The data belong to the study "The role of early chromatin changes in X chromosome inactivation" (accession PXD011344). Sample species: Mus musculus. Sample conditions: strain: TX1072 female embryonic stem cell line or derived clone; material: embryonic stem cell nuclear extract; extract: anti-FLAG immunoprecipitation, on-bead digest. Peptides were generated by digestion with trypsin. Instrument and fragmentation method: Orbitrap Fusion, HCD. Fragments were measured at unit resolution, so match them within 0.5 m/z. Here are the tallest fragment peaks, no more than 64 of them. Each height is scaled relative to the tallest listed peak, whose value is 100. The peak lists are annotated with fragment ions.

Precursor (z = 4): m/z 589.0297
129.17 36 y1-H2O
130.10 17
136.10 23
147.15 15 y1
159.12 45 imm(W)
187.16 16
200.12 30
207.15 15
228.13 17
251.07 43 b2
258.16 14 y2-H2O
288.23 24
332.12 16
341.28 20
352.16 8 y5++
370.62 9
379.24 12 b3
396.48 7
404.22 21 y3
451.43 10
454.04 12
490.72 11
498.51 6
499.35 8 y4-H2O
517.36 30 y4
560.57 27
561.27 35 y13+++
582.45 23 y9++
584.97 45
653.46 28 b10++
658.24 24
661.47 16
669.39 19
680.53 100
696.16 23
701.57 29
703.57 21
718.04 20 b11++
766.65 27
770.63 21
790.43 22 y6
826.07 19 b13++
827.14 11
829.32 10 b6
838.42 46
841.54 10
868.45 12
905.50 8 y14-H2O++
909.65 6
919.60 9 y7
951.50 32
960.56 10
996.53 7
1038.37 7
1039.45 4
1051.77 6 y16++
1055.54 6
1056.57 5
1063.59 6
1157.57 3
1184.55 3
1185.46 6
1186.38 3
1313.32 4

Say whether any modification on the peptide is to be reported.
No, nothing to report.

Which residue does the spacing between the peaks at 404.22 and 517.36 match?
The spacing comes out at 113.14. That corresponds to leucine or isoleucine (L/I), residue mass 113.08.

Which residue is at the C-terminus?
Lysine, symbol K.

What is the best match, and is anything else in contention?
LHQFFRDMDDEESWIKEK - firm

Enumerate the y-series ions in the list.
y1, y3, y4, y5, y6, y7, y9, y13 and y16.

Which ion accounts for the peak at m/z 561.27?
For m/z 561.27, the assignment is y13+++: the last 13 residues (RDMDDEESWIKEK), charge 3+.

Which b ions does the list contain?
b2, b3, b6, b10, b11 and b13.

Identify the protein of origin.
Spectrin alpha chain, non-erythrocytic 1 (Sptan1, P16546), residues 1766 to 1783.